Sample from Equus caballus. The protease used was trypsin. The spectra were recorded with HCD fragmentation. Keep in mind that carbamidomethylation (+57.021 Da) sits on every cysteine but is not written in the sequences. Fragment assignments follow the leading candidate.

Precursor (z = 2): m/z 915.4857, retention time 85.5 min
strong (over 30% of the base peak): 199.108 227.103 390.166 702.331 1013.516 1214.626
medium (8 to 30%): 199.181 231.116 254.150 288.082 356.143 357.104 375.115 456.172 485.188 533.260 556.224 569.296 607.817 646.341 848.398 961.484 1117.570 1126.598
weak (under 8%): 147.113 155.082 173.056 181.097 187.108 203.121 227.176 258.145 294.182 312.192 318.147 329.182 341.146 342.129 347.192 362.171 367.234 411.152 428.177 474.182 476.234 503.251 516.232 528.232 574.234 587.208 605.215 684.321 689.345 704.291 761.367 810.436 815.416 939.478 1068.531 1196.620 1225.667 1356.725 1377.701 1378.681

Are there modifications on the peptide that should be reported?
Negative.

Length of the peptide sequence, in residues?
Peptide length = 16 residues.

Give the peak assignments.
147.113 (y_1) | 533.260 (y_4) | 646.341 (y_5) | 761.367 (y_6) | 848.398 (y_7) | 961.484 (y_8) | 1117.570 (y_10) | 1214.626 (y_11) | 607.817 (y_11++) | 1377.701 (y_12) | 689.345 (y_12++) | 227.176 (b_2) | 258.145 (y_2-H2O) | 516.232 (y_4-NH3) | 1196.620 (y_11-H2O) | 199.181 (a_2) | 254.150 (int. PGV) | 318.147 (int. YPG) | 367.234 (int. PGVL) | 390.166 (int. PEY) | 503.251 (int. LPEY) | 569.296 (int. PGVLSD)

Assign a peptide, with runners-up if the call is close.
LLPEYPGVLSDIQEEK [0.90]
Probably mixed in: DGDSVMVLPTIPEEEAK (2+, m/z 915.44): 173.056 (b_2) | 288.082 (b_3) | 347.192 (y_3) | 375.115 (b_4) | 474.182 (b_5) | 476.234 (y_4) | 702.331 (y_6) | 704.291 (b_7) | 815.416 (y_7) | 1013.516 (y_9) | 1126.598 (y_10) | 1225.667 (y_11)